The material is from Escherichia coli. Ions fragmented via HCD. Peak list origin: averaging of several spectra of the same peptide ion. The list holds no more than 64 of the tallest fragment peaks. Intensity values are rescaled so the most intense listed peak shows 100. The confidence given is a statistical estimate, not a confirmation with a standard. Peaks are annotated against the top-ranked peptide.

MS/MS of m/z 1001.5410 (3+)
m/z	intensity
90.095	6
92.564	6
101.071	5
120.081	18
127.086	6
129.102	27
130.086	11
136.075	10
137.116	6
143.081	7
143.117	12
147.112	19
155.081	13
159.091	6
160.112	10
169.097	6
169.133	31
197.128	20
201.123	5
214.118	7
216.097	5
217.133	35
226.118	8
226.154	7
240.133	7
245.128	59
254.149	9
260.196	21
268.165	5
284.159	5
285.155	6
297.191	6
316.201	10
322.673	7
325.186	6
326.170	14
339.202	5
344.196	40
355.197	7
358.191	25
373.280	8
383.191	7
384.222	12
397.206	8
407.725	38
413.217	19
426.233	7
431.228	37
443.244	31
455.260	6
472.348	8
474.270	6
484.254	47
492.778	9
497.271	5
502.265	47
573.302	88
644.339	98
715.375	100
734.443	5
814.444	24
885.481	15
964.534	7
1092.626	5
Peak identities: 120.081: immonium F, 129.102: y1-18, 130.086: y1-17, 147.112: y1, 260.196: y2, 373.280: y3, 472.348: y4, 734.443: y6, 964.534: y8, 1092.626: y9
Sequence: FGVSAA[Trimethyl]AAVAVAAGPVEAAEEKTEFDVILK - toss-up